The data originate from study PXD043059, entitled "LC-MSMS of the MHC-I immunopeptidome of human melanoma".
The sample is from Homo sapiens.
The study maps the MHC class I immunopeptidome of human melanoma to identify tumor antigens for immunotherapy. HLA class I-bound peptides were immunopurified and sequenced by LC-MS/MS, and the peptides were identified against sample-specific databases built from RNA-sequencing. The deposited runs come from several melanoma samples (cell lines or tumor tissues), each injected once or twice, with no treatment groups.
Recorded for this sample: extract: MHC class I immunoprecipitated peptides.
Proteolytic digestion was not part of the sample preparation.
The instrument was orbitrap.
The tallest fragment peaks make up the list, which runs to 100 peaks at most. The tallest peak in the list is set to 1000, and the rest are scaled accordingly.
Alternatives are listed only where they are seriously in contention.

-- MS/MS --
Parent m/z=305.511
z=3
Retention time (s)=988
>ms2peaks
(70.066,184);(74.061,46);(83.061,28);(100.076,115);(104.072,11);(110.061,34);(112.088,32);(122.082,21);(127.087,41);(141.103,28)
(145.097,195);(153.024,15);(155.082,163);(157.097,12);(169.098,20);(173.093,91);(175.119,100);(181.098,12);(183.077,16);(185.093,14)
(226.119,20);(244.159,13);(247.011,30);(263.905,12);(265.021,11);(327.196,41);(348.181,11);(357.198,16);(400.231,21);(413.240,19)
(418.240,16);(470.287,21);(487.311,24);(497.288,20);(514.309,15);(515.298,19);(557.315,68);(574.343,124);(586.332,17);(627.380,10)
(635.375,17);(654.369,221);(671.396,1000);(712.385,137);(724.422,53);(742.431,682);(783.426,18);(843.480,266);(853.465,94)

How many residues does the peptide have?
Length: 9 residues.

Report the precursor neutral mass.
The value is 913.511 Da, the product of (m/z − 1.00728) and 3.

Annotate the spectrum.
175.119 (y1+); 487.311 (y4+); 244.159 (y4++); 574.343 (y5+); 671.396 (y6+); 742.431 (y7+); 843.480 (y8+); 173.093 (b2+); 470.287 (y4-NH3+); 557.315 (y5-NH3+); 654.369 (y6-NH3+); 327.196 (y6-H2O++); 724.422 (y7-H2O+); 413.240 (y8-H2O++); 155.082 (b2-H2O+); 226.119 (b3-H2O+); 145.097 (a2+); 141.103 (int AP-CO); 157.097 (int GV); 169.098 (int AP); 185.093 (int PS); 400.231 (int SGVR); 70.066 (Imm-P); 74.061 (Imm-T); 112.088 (Imm-R-NH3)

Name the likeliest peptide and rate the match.
#1 ATAPSGVRR (prob. 0.99)

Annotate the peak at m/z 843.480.
For m/z 843.480, the assignment is y8+: the last 8 residues (TAPSGVRR), charge 1+.

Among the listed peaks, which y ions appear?
y1, y4, y5, y6, y7 and y8.

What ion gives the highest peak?
The signal at m/z 671.396 corresponds to y6+, namely the last 6 residues (PSGVRR), charge 1+.

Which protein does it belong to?
Tubulinyl-Tyr carboxypeptidase 1 (VASH1, Q7L8A9), residues 22 to 30.